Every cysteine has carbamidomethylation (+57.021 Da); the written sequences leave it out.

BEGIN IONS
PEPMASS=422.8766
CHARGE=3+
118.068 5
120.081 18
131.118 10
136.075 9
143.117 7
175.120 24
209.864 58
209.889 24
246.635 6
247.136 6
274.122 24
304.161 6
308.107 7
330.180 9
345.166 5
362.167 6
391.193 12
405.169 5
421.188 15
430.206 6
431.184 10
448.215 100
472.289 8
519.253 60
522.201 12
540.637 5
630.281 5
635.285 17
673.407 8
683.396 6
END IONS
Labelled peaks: 175.12 y(1); 304.16 y(2); 391.19 y(3); 448.22 y(4); 519.25 y(5); 274.12 b(2); 421.19 b(3); 635.29 b(5); 430.21 y(4)-18; 431.18 y(4)-17; 308.11 int CF; 362.17 int FVD; 522.20 int CFVD; 120.08 imm F
Best hit: LCFVDLAGSER
Estimated probability: 99%
Mods: only the fixed ones
Chemical formula: C54H87N15O18S
Theoretical neutral mass: 1265.6074 Da
Bond coverage: 8 of 10

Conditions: The sample is from Plasmodium berghei anka. Conditions of this sample: strain: ANKA; extract: immunoprecipitation (on-bead digest). Note that the instrument was Q Exactive HF.